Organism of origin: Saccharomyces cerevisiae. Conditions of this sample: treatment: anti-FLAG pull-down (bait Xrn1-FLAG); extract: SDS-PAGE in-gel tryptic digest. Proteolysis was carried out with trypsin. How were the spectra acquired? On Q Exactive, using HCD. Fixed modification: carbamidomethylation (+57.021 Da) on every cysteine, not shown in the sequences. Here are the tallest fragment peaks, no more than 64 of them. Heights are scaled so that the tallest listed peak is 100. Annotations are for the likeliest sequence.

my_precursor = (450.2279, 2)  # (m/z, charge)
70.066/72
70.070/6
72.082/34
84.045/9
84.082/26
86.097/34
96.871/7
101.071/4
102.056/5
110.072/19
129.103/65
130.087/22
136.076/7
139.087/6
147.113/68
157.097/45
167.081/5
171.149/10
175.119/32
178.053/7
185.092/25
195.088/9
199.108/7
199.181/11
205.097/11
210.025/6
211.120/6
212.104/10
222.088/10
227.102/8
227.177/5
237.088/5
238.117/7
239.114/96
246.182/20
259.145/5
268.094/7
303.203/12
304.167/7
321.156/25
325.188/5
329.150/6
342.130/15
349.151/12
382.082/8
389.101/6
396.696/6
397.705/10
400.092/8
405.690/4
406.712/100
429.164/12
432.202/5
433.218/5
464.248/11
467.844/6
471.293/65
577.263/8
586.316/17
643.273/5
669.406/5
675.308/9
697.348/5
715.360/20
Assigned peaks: 147.11 [y1] | 471.29 [y4] | 586.32 [y5] | 715.36 [y6] | 406.71 [y7++] | 185.09 [b2] | 429.16 [b4] | 129.10 [y1-H2O] | 130.09 [y1-NH3] | 697.35 [y6-H2O] | 397.71 [y7-H2O++] | 167.08 [b2-H2O] | 157.10 [a2] | 199.11 [PE-CO internal] | 212.10 [PN internal] | 227.10 [PE internal] | 325.19 [PNI internal] | 342.13 [PED internal] | 70.07 [immonium P] | 84.05 [immonium E-H2O] | 84.08 [immonium K-NH3] | 86.10 [immonium L/I] | 102.06 [immonium E]
Leading candidate: SPEDPNIK
ID confidence: 0.99
Alternatives: -
Formula: C38H62N10O15; Monoisotopic mass: 898.4396 Da; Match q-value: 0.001; Precursor neutral mass: 898.441 Da; Residues whose order the peaks leave open: P5-I7